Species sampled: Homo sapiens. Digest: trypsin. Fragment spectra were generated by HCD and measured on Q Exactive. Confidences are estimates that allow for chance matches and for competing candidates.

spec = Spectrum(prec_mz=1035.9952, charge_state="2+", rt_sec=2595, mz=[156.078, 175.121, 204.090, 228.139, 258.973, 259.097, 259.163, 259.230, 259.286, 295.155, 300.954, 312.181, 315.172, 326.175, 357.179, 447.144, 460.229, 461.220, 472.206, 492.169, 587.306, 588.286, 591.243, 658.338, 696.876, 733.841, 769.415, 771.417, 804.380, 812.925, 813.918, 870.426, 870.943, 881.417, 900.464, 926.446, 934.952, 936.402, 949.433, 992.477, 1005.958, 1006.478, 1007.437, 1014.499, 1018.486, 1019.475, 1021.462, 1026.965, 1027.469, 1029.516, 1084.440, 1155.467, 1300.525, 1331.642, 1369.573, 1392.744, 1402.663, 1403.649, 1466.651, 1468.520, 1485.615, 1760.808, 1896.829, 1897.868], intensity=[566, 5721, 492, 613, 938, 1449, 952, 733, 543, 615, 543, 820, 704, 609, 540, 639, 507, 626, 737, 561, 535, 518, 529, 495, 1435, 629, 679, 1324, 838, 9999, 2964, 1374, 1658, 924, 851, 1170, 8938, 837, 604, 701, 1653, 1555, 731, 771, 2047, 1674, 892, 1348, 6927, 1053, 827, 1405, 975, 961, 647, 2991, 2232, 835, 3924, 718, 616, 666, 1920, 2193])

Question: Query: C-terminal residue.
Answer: The residue is arginine (R).

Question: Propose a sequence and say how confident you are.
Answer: SDEDYLYREELAQFHR
Chance of being right: 99%
Alternative assignments: nothing close

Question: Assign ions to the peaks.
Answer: y1 = 175.12 | y2-NH3 = 295.16 | y2 = 312.18 | b4 = 447.14 | y4 = 587.31 | y5 = 658.34 | y6 = 771.42 | y12 2+ = 812.93 | y13 2+ = 870.43 | y7 = 900.46 | y14-NH3 2+ = 926.45 | y14 2+ = 934.95 | y15 2+ = 992.48 | p-H2O 2+ = 1026.97 | p-NH3 2+ = 1027.47 | y8 = 1029.52 | b10 = 1300.53 | y10-NH3 = 1331.64 | b12-H2O = 1466.65 | b15 = 1896.83

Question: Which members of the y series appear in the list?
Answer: y1, y2, y4, y5, y6, y7, y8, y12, y13, y14 and y15.

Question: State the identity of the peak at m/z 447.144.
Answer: What appears at m/z 447.144 is b4, namely the first 4 residues (SDED), charge 1+.

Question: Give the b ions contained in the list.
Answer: b4, b10 and b15.

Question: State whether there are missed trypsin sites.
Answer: The number of missed sites is 1: after R8.